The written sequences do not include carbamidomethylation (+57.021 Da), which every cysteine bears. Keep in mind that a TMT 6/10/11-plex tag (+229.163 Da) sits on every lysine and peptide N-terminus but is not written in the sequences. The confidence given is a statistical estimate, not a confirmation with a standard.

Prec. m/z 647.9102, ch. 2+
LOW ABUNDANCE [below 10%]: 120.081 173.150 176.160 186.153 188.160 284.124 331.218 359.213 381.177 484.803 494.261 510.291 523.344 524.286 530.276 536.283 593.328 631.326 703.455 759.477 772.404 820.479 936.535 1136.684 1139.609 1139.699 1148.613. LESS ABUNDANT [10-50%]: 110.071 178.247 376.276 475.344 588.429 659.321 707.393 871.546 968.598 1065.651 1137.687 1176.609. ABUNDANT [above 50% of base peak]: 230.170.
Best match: PPPADIVK
Confidence in the match: secure, 99%
Formula: C55[13C]8H105N11[15N]2O15 | Calculated mass: 1293.8062 Da | Cleavages seen: 6 of 7 | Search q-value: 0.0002 | Protein: Engulfment and cell motility protein 1 (ELMO1, Q92556) | Protein positions: 2-9 | Measured neutral mass: 1293.806 Da | Stretches of unproven order: P3-A4
Fragment assignments:
  230.170 tag ion
  284.124 internal PAD
  376.276 y1
  381.177 internal PPAD
  475.344 y2
  484.803 y7 2+
  494.261 internal PPADI
  588.429 y3
  593.328 internal PPADIV
  703.455 y4
  707.393 b5
  820.479 b6
  871.546 y6
  968.598 y7

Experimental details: Organism(s): Homo sapiens. Recorded for this sample: material: secretome (cell culture supernatant). Digest: trypsin. The mass spectrometer was Q Exactive.